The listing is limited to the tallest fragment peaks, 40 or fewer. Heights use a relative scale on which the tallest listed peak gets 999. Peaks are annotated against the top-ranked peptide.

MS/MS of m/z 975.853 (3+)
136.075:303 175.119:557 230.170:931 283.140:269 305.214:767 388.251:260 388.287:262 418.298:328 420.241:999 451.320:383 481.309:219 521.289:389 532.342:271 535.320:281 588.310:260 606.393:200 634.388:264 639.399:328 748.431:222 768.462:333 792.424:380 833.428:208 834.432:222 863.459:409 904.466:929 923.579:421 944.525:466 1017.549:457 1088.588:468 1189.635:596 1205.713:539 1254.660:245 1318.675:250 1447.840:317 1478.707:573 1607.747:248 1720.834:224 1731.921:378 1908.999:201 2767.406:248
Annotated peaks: 175.119 [y1], 283.140 [PGQ internal], 305.214 [intact tag], 420.241 [b1], 833.428 [y7], 834.432 [y7 iso1], 904.466 [y8], 923.579 [b3], 1017.549 [y9], 1088.588 [y10], 1189.635 [y11], 1205.713 [b6], 1318.675 [y12], 1447.840 [b8], 1478.707 [y13], 1607.747 [y14], 1720.834 [y15], 1908.999 [b12]
Candidate: [TMTpro]-DK[TMTpro]APGQLEC[Carbamidomethyl]ETAIAALNSC[Carbamidomethyl]LR
Est. probability: 99%
Chemical formula: C111[13C]14H211N31[15N]4O40S2
Monoisotopic mass: 2924.5345 Da
Bonds covered: 12 of 20
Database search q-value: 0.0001
Residues whose order the peaks leave open: K2-A3, P4-Q6, A15-L20

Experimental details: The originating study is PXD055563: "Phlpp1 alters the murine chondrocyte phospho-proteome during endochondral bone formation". The sample analysed here came from Mus musculus. Recorded for this sample: material: chondrocytes; extract: total protein (unenriched); fraction: 04. Proteins were proteolysed with trypsin. The data come from Orbitrap Fusion Lumos.